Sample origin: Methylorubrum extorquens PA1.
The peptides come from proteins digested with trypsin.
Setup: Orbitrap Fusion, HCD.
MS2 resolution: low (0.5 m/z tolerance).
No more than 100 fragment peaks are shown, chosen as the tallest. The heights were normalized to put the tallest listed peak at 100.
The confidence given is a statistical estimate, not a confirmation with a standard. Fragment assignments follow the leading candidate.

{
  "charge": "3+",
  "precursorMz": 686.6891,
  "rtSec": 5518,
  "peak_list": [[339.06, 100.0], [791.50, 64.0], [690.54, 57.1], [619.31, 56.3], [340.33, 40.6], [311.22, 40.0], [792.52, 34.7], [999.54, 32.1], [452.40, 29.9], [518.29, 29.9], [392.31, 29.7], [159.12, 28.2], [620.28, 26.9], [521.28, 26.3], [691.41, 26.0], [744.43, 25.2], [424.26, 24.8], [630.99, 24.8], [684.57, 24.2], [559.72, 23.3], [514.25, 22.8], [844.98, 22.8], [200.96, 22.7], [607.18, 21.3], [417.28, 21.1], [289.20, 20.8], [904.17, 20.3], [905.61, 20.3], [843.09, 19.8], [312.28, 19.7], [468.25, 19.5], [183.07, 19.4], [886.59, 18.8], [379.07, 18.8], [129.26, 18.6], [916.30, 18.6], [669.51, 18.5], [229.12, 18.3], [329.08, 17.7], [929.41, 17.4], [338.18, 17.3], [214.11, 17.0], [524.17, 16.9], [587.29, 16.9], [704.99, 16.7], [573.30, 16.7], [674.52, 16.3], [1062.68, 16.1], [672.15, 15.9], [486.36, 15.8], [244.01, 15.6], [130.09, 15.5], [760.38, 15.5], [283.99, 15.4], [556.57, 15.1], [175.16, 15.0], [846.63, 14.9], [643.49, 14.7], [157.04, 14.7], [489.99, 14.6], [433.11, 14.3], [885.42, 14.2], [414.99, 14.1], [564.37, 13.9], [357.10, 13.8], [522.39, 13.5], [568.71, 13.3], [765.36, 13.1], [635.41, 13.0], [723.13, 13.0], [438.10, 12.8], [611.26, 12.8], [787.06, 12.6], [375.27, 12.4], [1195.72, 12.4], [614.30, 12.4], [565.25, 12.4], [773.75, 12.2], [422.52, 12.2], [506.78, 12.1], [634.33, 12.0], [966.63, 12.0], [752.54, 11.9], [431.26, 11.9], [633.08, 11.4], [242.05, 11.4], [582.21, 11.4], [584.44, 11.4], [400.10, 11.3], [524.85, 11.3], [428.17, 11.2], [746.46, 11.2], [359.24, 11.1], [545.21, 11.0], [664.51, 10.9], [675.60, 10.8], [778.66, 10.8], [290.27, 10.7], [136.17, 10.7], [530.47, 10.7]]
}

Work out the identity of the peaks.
{"175.16": "y1 +R", "289.20": "y2 +N", "417.28": "y3 +Q", "518.29": "y4 +T", "619.31": "y5 +T", "690.54": "y6 +A", "791.50": "y7 +T", "1062.68": "y10 +SAL", "760.38": "y14²⁺", "339.06": "b3 +(pyro)-QNL", "452.40": "b4 +L", "885.42": "b17²⁺", "521.28": "b5-H2O", "635.41": "b6-NH3", "311.22": "a3", "634.33": "b12²⁺ or b6-H2O", "620.28": "y5 isotope", "691.41": "y6 isotope", "792.52": "y7 isotope"}

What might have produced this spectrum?
(pyro)-QNLLSLQDTSALTATTQNR, 99%